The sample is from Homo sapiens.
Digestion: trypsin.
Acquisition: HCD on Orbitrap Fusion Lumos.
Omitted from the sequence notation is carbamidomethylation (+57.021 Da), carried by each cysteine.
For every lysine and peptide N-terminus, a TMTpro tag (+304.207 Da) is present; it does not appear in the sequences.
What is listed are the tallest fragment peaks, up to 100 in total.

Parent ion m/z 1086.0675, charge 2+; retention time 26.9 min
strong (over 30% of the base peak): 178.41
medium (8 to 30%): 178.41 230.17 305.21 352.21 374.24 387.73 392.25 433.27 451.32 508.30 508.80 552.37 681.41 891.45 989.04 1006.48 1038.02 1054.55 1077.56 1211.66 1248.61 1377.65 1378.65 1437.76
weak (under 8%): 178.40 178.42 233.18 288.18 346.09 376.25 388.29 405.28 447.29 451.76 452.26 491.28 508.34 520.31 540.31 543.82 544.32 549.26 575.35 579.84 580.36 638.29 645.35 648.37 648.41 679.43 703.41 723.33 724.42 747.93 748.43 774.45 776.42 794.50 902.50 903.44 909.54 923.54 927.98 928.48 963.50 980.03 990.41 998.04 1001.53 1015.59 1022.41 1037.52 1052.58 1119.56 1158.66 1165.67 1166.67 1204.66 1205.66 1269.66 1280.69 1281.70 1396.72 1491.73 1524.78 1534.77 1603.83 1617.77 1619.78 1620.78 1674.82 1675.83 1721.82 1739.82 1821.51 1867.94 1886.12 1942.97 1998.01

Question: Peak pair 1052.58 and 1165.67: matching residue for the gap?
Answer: The observed gap, 113.09, agrees with the residue mass of leucine or isoleucine (L/I), 113.08.

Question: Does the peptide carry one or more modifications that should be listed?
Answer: No, nothing to report.

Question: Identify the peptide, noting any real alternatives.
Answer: SQQQDDIEELETK
Confidence: 99%
Not ruled out: none in contention

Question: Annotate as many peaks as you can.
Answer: intact tag at 305.21, b1 at 392.25, y1 at 451.32, b2 at 520.31, y2 at 552.37, b3 at 648.37, y3 at 681.41, a4 at 748.43, b4 at 776.42, y4 at 794.50, b5 at 891.45, y5 at 923.54, b6 at 1006.48, y6 at 1052.58, precursor-NH3^2+ at 1077.56, b7 at 1119.56, y7 at 1165.67, y7 M+1 at 1166.67, b8 at 1248.61, y8 at 1280.69, y8 M+1 at 1281.70, b9 at 1377.65, b9 M+1 at 1378.65, b11 at 1619.78, b11 M+1 at 1620.78